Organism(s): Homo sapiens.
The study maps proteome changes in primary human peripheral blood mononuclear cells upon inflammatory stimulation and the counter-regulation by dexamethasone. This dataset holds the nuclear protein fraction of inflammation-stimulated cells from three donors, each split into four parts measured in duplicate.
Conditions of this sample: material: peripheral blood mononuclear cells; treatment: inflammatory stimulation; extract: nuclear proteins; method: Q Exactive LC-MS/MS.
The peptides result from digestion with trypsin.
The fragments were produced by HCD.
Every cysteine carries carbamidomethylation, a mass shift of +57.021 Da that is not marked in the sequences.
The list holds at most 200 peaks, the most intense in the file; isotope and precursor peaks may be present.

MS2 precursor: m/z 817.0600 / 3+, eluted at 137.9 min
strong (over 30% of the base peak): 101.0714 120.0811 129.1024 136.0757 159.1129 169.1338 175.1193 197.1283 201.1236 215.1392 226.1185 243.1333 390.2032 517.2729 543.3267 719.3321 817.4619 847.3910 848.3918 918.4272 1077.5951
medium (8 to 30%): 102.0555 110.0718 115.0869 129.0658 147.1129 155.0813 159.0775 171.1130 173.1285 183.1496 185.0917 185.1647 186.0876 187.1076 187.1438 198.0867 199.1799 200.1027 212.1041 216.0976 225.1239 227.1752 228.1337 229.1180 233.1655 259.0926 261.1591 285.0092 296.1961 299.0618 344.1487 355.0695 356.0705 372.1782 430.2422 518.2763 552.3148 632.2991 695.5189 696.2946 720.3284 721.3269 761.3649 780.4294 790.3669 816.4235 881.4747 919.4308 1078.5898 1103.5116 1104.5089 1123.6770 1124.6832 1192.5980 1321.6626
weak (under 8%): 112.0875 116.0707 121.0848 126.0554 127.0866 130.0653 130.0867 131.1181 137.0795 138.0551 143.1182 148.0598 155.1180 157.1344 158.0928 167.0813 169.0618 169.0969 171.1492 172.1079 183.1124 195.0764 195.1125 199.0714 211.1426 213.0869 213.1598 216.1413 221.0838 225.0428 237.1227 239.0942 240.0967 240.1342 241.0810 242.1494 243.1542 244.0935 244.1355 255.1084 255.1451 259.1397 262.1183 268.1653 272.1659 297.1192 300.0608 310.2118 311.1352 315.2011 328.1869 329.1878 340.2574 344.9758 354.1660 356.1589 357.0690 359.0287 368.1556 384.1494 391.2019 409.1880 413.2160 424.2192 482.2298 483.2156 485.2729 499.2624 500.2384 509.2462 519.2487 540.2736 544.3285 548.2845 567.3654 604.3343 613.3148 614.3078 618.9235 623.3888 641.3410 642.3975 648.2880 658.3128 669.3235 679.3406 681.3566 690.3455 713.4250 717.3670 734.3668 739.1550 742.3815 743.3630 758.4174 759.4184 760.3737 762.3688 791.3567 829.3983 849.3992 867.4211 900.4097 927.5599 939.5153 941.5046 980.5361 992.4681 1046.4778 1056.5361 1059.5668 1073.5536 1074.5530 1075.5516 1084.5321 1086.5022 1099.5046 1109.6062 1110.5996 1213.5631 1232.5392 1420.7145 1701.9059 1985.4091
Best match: ELFIEEIQAGSQGQAGASDSPSAR at M+1 - 0.90
Mods: none
Calculated monoisotopic mass: 2447.1565 Da
Explained intensity: 37%
Protein's organism: Homo sapiens
Precursor neutral mass: 2448.158 Da (M+1 peak)
Fragment assignments:
Imm-Q: 101.0714
a1: 102.0555
Imm-R-NH3: 112.0875
Imm-F: 120.0811
Imm-F isotope: 121.0848
y1-NH3: 158.0928
y1: 175.1193
AGS-H2O internal: 198.0867
AGA internal: 200.1027
a2: 215.1392
AGS internal: 216.0976
a2 isotope: 216.1413
b2-H2O: 225.1239
b2: 243.1333
b2 isotope: 244.1355
y5++: 259.1397
IEE-H2O internal: 354.1660
IEE internal: 372.1782
b3: 390.2032
y4-NH3: 413.2160
y4: 430.2422
b4-H2O: 485.2729
y5-H2O: 499.2624
EEIQ internal: 500.2384
y5: 517.2729
y5 isotope: 518.2763
FIEE internal: 519.2487
y6: 632.2991
y7: 719.3321
b6-H2O: 743.3630
b6: 761.3649
b6 isotope: 762.3688
y8: 790.3669
y9: 847.3910
y9 isotope: 848.3918
y9 2nd isotope: 849.3992
y10-H2O: 900.4097
y10: 918.4272
y10 isotope: 919.4308
y11: 1046.4778
b9-NH3: 1056.5361
b9: 1073.5536
b9 isotope: 1074.5530
b9 2nd isotope: 1075.5516
y12: 1103.5116
y12 isotope: 1104.5089
y13-H2O: 1213.5631